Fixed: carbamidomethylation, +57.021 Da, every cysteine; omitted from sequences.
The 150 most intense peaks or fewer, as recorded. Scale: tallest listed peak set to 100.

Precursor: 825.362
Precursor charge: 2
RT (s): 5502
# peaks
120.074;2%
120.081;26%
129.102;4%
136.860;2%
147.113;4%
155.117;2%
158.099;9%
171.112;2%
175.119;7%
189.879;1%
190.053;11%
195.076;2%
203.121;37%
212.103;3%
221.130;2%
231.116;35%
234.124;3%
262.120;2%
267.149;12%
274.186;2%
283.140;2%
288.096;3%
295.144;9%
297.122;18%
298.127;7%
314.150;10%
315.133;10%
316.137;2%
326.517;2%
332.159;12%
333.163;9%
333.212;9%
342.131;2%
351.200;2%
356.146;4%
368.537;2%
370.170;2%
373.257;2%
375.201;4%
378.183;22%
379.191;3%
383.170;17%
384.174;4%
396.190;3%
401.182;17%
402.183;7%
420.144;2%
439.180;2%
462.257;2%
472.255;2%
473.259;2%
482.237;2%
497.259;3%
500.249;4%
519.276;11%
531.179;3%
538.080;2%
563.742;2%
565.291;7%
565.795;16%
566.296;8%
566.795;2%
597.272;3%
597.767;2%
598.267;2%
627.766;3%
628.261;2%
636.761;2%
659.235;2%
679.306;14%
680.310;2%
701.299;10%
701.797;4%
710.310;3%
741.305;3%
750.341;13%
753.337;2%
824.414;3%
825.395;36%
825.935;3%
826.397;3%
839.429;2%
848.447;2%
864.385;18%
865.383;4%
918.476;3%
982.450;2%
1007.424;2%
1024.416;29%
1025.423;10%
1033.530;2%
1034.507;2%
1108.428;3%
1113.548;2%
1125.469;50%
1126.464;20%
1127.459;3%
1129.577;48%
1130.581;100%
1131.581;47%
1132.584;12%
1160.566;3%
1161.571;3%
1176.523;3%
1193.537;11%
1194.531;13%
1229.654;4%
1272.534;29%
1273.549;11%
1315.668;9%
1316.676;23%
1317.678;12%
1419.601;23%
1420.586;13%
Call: MVFFTCNACGESVK (0.99)
Elemental formula: C70H108N18O22S3; Calculated monoisotopic mass: 1648.7048 Da; Share of listed intensity explained: 39%; Bond coverage: 11 of 13; Protein match: Cell growth-regulating nucleolar protein (LYAR, Q9NX58); Residues whose order the peaks leave open: M1-V2, S12-V13
Peak labels:
y1 +K: 147.113
y3 +SV: 333.212
y4 +E: 462.257
y5 +G: 519.276
y6 +C: 679.306
y7 +A: 750.341
y8 +N: 864.385
y9 +C: 1024.416
y10 +T: 1125.469
y11 +F: 1272.534
y12 +F: 1419.601
y12 2+: 710.310
b2 +MV: 231.116
b3 +F: 378.183
y1-H2O: 129.102
y10-NH3: 1108.428
y11-H2O 2+: 627.766
y12-H2O 2+: 701.299
a2: 203.121
FF-CO internal: 267.149
FF internal: 295.144
FFT internal: 396.190
immonium F: 120.081
y6 iso1: 680.310
y12-H2O 2+ iso1: 701.797
y8 iso1: 865.383
y9 iso1: 1025.423
y10 iso1: 1126.464
y10 iso2: 1127.459

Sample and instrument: This one is from Homo sapiens. Experimental condition: strain: HEK293T; material: cells. Protein cleavage by trypsin. Fragmentation used: HCD.